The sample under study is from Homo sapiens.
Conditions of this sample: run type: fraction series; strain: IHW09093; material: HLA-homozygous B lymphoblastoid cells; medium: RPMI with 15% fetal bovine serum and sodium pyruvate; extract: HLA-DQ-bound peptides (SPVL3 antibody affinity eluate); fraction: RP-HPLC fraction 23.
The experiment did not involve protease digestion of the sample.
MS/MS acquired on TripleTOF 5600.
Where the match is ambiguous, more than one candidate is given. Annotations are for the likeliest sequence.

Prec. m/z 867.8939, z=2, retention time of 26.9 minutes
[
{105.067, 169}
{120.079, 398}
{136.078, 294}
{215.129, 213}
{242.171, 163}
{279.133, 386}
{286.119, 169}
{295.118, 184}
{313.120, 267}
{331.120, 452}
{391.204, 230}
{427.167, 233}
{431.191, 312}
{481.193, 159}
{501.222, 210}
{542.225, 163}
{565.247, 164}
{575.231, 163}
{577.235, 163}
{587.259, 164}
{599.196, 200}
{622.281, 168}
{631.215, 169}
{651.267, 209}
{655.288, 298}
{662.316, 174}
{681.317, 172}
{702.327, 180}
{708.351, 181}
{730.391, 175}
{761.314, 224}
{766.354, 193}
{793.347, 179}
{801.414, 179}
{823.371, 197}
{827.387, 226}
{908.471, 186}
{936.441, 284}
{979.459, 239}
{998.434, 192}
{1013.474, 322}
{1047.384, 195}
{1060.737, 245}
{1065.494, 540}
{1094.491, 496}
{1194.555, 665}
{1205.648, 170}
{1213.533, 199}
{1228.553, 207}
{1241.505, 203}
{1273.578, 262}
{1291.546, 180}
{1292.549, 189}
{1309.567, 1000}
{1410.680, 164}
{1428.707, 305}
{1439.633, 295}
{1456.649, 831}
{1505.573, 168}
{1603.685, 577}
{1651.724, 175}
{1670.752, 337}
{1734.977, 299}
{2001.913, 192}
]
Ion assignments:
ion	m/z
y2+ +M[Oxidation]L	279.133
y11+	1291.546
b3+ +SQD	331.120
b5+ +LG	501.222
b7+ +QH	766.354
b8+ +G	823.371
b9+ +L	936.441
b10+ +E	1065.494
b11+ +E	1194.555
b12+ +D	1309.567
b12++	655.288
b13+ +F	1456.649
b14+ +M[Oxidation]	1603.685
b3-H2O+	313.120
b12-NH3+	1292.549
b13-NH3+	1439.633
b14-H2O++	793.347
imm(F)	120.079
Call: SQDLGQHGLEEDFM[Oxidation]L [0.90]
Formula: C73H111N19O28S | Calculated mass: 1733.7567 Da | Precursor mass error: +9.6 ppm | Protein match: Serglycin (SRGN, P10124) | Protein positions: 144-158 | Protein's organism: Homo sapiens | Observed mass: 1733.773 Da | Stretches of unproven order: S1-D3, Q6-H7